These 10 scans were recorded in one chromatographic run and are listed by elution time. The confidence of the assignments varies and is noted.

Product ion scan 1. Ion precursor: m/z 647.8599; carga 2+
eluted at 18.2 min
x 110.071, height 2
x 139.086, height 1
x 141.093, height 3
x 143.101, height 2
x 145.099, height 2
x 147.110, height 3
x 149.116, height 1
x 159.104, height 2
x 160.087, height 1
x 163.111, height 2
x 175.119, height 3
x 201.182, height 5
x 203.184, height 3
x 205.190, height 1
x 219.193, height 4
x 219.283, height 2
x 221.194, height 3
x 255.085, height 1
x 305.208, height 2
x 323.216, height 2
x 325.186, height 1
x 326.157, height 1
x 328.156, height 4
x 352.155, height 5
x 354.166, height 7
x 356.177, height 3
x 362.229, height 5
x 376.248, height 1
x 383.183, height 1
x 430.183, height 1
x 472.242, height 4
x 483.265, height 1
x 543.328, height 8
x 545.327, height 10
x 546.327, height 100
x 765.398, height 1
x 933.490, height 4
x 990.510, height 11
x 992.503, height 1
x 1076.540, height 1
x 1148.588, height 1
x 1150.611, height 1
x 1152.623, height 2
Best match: [+304.2054]-GPAGPQGPPGR
Estimated probability: 0.65
Close rivals: none of these - 0.35
Ions assigned:
m/z 175.12: y1
m/z 483.27: y5
m/z 765.40: y8
m/z 933.49: y10
m/z 362.23: b1

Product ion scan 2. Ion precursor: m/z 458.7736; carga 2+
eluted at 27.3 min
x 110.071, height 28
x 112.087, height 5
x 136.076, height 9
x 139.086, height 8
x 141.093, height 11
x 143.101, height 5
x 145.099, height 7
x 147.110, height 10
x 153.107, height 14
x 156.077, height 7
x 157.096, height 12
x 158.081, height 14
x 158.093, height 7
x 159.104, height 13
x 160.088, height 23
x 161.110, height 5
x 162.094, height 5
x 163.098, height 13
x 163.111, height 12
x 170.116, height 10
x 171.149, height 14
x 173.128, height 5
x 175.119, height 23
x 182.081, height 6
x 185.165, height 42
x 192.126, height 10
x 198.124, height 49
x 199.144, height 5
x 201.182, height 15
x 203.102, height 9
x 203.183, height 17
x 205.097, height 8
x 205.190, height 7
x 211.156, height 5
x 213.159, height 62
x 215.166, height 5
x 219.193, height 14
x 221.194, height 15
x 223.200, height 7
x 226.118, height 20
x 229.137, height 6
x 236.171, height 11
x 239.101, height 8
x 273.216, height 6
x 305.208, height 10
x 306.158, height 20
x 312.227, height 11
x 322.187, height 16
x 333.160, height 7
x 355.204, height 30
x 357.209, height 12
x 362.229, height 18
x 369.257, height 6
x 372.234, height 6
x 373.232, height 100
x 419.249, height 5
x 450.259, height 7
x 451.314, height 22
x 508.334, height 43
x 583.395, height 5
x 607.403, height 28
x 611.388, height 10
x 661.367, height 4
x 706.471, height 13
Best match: not identified

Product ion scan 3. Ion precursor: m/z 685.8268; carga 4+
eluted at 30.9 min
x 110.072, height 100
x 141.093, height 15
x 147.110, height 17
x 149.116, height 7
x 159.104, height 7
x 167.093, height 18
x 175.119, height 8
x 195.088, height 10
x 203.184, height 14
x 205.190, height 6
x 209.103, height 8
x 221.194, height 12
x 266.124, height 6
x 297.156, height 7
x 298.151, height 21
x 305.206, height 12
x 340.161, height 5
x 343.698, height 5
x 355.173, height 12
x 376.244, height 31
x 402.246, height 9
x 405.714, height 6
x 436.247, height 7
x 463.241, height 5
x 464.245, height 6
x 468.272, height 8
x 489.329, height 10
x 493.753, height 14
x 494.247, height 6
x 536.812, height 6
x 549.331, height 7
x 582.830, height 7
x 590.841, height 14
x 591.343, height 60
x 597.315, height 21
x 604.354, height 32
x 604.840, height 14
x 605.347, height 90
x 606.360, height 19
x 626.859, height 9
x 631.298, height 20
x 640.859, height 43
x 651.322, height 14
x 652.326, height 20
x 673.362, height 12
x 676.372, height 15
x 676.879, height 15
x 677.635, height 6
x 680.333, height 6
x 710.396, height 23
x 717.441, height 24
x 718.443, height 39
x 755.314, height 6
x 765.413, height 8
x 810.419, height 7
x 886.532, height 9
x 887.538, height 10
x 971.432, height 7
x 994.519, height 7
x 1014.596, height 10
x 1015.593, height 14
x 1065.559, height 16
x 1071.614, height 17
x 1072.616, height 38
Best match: no peptide assigned

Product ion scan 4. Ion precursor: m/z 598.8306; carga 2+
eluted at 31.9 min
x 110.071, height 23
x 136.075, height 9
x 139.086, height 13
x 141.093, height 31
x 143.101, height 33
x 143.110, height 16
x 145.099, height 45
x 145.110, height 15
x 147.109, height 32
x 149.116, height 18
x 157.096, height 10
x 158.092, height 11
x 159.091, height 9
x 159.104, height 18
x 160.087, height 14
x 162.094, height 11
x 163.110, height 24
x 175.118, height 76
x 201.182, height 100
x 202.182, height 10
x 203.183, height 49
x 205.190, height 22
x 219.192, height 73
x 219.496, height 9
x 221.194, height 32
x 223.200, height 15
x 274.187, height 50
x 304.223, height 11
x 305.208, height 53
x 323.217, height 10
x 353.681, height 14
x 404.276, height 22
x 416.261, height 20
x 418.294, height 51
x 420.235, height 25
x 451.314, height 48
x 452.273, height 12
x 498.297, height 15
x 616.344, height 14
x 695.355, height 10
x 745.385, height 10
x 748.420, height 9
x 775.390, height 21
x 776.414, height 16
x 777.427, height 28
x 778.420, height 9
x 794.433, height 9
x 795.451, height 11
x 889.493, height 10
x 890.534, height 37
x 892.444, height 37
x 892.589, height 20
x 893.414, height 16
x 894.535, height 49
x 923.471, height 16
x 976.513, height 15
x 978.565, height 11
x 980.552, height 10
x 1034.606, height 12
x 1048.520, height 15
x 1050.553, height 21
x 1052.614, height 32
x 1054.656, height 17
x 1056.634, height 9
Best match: [+304.2054]-FENVEVR
Estimated probability: 0.80
Close rivals: none of these - 0.20
Ions assigned:
m/z 175.12: y1
m/z 274.19: y2
m/z 616.34: y5
m/z 745.39: y6
m/z 452.27: b1
m/z 695.36: b3
m/z 794.43: b4
m/z 923.47: b5
m/z 158.09: y1-17
m/z 776.41: b4-18

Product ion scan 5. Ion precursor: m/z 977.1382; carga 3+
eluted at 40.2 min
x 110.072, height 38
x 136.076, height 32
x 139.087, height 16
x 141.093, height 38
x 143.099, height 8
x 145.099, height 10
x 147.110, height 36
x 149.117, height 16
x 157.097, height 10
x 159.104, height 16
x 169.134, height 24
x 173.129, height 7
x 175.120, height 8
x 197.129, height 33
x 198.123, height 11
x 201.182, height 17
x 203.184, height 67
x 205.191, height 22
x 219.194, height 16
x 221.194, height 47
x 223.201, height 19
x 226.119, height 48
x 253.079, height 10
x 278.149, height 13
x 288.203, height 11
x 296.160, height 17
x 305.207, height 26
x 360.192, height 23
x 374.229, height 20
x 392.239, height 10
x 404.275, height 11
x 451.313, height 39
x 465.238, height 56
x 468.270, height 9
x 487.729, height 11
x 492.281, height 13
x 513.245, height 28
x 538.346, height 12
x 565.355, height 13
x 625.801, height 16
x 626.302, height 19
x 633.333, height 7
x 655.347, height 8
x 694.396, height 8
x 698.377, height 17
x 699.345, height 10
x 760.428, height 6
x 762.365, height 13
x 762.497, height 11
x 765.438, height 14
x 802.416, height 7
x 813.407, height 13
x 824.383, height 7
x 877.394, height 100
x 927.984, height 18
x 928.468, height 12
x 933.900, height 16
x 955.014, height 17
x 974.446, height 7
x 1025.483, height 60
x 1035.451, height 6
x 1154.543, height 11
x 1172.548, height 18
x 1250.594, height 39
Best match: [+304.2054]-C[+57.0215]PAEDPPTPVYFPQPDDC[+57.0215]SK[+304.2054] selected as M+1
Estimated probability: 0.99
Monoisotopic mass: 2927.3931 Da
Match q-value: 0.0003
Ions assigned:
m/z 451.31: y1
m/z 538.35: y2
m/z 698.38: y3
m/z 813.41: y4
m/z 1025.48: y6
m/z 513.25: y6^2+
m/z 1250.59: y8
m/z 625.80: y8^2+
m/z 699.35: y9^2+
m/z 465.24: b1
m/z 633.33: b3
m/z 762.37: b4
m/z 877.39: b5
m/z 974.45: b6
m/z 1172.55: b8
m/z 1154.54: b8-18
m/z 278.15: PPT-18 internal
m/z 296.16: PPT internal
m/z 360.19: PVY internal
m/z 492.28: PPTPV internal
m/z 136.08: Y immonium
m/z 626.30: y8^2+ M+1

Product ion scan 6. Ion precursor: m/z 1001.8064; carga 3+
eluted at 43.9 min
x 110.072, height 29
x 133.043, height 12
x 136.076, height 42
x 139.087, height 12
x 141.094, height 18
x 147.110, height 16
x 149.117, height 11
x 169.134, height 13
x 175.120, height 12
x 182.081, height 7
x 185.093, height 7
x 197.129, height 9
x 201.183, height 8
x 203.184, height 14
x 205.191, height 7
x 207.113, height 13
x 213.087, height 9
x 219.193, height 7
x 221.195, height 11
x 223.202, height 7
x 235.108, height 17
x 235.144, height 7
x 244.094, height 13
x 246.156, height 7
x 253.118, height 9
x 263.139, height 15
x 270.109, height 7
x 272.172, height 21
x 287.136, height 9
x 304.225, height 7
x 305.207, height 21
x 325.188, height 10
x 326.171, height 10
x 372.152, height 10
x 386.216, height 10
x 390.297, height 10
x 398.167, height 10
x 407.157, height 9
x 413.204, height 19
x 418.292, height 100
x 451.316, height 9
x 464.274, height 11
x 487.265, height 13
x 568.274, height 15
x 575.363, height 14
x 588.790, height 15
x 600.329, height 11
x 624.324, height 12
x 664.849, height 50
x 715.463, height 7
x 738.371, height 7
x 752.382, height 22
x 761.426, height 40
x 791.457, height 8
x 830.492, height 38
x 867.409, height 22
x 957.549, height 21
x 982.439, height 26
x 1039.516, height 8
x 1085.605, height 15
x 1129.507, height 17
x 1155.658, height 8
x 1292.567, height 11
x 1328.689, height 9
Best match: [+304.2054]-LPSIDPVEC[+57.0215]PDGQYFNDQHTNPR
Estimated probability: 0.99
Monoisotopic mass: 3002.4135 Da
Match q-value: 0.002
Ions assigned:
m/z 175.12: y1
m/z 272.17: y2
m/z 386.22: y3
m/z 487.27: y4
m/z 624.32: y5
m/z 752.38: y6
m/z 867.41: y7
m/z 418.29: b1
m/z 715.46: b4
m/z 830.49: b5
m/z 1155.66: b8
m/z 390.30: a1
m/z 270.11: PDG internal
m/z 326.17: IDP internal
m/z 398.17: PDGQ internal
m/z 413.20: PSID internal
m/z 110.07: H immonium
m/z 133.04: C(cam) immonium
m/z 136.08: Y immonium

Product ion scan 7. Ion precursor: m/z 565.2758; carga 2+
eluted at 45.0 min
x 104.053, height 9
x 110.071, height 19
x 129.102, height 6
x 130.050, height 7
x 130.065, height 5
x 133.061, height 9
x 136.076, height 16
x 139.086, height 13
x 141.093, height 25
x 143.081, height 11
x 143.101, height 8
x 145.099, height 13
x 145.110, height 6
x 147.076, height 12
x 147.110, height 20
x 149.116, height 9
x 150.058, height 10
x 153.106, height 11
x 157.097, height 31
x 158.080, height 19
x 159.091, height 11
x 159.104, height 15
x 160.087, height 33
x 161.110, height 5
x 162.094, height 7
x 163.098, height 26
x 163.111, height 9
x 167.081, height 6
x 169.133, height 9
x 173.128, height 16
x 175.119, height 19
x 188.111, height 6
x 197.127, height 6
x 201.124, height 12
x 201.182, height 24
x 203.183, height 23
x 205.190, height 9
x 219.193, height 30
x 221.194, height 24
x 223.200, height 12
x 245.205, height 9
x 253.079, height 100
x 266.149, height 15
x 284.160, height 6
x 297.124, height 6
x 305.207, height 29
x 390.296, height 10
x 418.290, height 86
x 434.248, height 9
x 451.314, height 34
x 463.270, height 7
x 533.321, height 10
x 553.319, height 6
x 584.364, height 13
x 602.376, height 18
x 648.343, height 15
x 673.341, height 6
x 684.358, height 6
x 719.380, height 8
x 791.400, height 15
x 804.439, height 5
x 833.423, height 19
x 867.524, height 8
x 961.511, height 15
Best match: [+304.2054]-LDDANFM
Estimated probability: 0.99
Monoisotopic mass: 1128.5428 Da
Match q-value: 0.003
Ions assigned:
m/z 150.06: y1
m/z 297.12: y2
m/z 418.29: b1
m/z 533.32: b2
m/z 648.34: b3
m/z 719.38: b4
m/z 833.42: b5
m/z 390.30: a1
m/z 104.05: M immonium

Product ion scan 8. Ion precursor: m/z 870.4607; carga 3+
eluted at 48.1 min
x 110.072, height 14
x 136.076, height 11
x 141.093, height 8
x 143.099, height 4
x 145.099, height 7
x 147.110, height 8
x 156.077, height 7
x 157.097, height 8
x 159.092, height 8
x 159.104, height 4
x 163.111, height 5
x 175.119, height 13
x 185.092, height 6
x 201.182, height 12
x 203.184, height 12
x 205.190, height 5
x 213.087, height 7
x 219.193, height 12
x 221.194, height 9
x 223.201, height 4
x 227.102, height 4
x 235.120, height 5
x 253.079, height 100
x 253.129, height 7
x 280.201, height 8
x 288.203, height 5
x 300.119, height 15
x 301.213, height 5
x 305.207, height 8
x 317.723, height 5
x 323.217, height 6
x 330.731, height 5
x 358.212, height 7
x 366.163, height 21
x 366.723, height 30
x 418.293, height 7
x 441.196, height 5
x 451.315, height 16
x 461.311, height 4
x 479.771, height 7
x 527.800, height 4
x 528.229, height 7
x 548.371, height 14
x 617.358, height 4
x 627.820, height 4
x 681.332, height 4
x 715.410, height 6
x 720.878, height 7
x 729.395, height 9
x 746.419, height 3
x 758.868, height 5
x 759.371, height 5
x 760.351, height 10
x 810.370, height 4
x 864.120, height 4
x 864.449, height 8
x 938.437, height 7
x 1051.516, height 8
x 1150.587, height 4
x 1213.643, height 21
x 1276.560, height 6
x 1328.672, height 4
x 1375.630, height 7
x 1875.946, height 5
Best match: [+304.2054]-RRDPELWAEVLQETNQYR selected as M+2
Estimated probability: 0.99
Monoisotopic mass: 2606.3508 Da
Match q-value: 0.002
Ions assigned:
m/z 175.12: y1
m/z 681.33: y5
m/z 810.37: y6
m/z 938.44: y7
m/z 1051.52: y8
m/z 1150.59: y9
m/z 1875.95: y15
m/z 461.31: b1
m/z 366.72: b3^2+
m/z 479.77: b5^2+
m/z 729.40: b9^2+
m/z 760.35: y12-17^2+
m/z 715.41: b3-17
m/z 358.21: b3-17^2+
m/z 527.80: b6-17^2+
m/z 720.88: b9-17^2+
m/z 864.12: prec-17^3+
m/z 136.08: Y immonium
m/z 159.09: W immonium
m/z 864.45: prec-17^3+ M+1

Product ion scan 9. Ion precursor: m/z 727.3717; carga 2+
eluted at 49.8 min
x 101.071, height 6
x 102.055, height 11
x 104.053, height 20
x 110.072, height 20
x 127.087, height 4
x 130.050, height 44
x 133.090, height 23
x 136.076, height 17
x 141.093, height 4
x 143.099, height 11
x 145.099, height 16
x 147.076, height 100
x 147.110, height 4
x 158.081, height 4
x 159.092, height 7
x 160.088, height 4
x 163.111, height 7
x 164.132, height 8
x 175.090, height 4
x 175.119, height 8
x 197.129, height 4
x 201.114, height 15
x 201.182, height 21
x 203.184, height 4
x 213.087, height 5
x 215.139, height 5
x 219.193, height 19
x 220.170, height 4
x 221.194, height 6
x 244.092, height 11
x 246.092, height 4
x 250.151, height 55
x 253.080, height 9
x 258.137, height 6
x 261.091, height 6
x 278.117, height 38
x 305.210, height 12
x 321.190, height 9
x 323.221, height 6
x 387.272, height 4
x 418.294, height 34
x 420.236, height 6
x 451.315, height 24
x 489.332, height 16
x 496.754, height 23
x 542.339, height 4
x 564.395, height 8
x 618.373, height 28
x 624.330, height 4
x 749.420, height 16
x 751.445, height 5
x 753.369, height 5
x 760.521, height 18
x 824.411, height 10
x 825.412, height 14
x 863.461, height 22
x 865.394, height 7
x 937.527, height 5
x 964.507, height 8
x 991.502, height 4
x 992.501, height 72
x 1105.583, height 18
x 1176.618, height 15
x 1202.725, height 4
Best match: [+304.2054]-LAEMNEIAMQ
Estimated probability: 0.99
Monoisotopic mass: 1452.7259 Da
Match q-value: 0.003
Ions assigned:
m/z 147.08: y1
m/z 278.12: y2
m/z 418.29: b1
m/z 489.33: b2
m/z 618.37: b3
m/z 749.42: b4
m/z 863.46: b5
m/z 992.50: b6
m/z 1105.58: b7
m/z 1176.62: b8
m/z 130.05: y1-17
m/z 261.09: y2-17
m/z 964.51: a6
m/z 244.09: NE internal
m/z 246.09: MN internal
m/z 101.07: Q immonium
m/z 102.06: E immonium
m/z 104.05: M immonium
m/z 305.21: intact tag

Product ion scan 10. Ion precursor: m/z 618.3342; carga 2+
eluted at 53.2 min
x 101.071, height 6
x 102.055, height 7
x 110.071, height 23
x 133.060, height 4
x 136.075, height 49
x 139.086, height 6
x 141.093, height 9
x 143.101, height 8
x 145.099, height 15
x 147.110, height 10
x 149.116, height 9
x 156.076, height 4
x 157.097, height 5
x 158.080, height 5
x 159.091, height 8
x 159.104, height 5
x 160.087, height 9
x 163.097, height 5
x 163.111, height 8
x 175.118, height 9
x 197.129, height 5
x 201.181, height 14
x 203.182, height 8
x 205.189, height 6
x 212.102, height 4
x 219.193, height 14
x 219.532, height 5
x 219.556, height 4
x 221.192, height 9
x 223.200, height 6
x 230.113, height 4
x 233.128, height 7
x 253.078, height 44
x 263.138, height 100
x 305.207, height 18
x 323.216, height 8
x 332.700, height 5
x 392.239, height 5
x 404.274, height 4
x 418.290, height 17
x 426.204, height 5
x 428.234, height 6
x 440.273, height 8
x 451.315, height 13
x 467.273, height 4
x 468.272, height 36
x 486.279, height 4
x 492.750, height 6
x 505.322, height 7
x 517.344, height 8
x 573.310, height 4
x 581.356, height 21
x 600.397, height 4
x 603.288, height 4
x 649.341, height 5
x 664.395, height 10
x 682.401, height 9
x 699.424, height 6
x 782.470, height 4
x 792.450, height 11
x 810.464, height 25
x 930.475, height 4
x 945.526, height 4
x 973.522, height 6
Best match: [+304.2054]-YLTQYPF
Estimated probability: 0.90
Monoisotopic mass: 1234.6541 Da
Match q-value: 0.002
Ions assigned:
m/z 263.14: y2
m/z 426.20: y3
m/z 468.27: b1
m/z 581.36: b2
m/z 682.40: b3
m/z 810.46: b4
m/z 973.52: b5
m/z 664.40: b3-18
m/z 792.45: b4-18
m/z 440.27: a1
m/z 782.47: a4
m/z 945.53: a5
m/z 101.07: Q immonium
m/z 136.08: Y immonium

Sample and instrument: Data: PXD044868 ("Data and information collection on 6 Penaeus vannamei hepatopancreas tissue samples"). Derived from Penaeus vannamei. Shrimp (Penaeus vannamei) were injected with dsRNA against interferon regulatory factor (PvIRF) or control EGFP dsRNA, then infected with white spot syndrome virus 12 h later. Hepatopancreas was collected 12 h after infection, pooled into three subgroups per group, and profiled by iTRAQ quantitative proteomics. Sample details: material: hepatopancreas; treatment: white spot syndrome virus infection; time: 12 h post infection. Enzyme: trypsin. Measured on Q Exactive HF.